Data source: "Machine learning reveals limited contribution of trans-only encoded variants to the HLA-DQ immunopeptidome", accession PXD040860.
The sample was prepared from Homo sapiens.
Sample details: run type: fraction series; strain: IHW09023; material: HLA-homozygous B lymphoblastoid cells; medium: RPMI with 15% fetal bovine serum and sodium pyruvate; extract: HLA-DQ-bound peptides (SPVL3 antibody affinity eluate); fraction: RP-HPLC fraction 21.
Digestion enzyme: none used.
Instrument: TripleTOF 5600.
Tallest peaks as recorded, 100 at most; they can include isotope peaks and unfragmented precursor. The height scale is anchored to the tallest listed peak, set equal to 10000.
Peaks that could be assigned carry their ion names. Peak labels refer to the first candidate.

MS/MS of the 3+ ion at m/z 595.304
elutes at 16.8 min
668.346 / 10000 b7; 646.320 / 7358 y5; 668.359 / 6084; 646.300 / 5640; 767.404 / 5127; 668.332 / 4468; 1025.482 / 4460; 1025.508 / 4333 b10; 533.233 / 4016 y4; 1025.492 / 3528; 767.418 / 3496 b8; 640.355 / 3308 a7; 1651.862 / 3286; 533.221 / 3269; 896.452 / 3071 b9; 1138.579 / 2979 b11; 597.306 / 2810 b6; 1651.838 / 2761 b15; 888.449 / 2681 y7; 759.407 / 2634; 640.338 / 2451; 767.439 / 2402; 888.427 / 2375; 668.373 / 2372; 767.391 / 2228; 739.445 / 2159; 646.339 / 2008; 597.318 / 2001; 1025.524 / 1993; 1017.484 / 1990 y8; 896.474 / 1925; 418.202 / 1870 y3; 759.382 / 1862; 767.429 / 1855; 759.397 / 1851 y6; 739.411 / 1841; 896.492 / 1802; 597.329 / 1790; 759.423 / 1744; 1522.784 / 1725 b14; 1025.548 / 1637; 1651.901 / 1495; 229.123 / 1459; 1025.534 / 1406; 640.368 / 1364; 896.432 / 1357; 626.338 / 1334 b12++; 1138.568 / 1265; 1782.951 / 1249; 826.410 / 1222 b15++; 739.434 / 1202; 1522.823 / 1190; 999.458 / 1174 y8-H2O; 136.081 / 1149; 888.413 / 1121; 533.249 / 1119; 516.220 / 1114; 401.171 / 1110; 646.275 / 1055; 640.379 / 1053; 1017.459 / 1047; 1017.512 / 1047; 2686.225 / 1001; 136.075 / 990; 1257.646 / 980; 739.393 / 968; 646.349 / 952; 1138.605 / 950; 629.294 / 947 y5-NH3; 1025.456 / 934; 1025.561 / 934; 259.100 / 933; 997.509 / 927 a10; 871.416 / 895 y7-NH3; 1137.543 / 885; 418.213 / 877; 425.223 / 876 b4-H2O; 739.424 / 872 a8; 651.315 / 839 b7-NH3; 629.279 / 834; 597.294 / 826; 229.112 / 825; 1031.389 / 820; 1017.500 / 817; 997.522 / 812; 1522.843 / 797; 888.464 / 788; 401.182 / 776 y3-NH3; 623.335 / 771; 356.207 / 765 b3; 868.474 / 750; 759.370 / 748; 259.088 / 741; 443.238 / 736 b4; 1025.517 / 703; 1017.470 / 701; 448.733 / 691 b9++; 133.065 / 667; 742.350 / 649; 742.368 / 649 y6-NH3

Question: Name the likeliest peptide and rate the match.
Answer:
- RAQSPGAVEEILDREN (99%)

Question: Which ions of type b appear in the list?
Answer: b3, b4, b6, b7, b8, b9, b10, b11, b12, b14 and b15.

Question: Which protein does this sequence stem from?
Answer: BET1-like protein (BET1L, Q9NYM9), residues 6 to 21.